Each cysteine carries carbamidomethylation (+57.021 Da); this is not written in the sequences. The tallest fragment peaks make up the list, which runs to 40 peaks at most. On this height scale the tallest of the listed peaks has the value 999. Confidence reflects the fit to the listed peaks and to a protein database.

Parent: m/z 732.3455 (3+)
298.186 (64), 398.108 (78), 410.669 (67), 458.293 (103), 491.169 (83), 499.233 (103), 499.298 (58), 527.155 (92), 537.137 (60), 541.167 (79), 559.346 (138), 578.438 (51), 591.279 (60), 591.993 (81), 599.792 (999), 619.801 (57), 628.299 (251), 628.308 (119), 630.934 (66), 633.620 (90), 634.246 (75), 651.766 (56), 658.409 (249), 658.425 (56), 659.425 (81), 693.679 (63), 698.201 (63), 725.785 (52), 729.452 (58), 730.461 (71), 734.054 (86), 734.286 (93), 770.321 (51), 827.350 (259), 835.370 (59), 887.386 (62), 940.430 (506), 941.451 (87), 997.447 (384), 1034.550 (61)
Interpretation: LREQY(+79.97)GLGPY(+79.97)EAVTPLTK
Confidence in the match: 90%
Elemental formula: C93H149N23O34P2
Calculated monoisotopic mass: 2194.0113 Da
Mass error: +1.6 ppm
Backbone bonds with an ion: 8 of 17
Protein: TP53-binding protein 1 (TP53BP1, Q12888)
Position in protein: 1596-1613
Organism: Homo sapiens
Measured neutral mass: 2194.015 Da
Peak annotations: y10++ = 599.792 | b7 = 940.430 | b8 = 997.447 | b6 = 827.350 | y11++ = 628.299 | y6 = 658.409 | y5 = 559.346 | b8++ = 499.233 | y4 = 458.293 | GPY(+79.97)E internal = 527.155 | PY(+79.97)EA internal = 541.167 | y10-NH3++ = 591.279 | y7 = 729.452 | y11-NH3++ = 619.801 | b5 = 770.321

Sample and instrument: Source organism: Homo sapiens. Sample conditions: strain: HEK293T; material: cell lysate; extract: TiO2 phosphopeptide enrichment. Protease used: trypsin.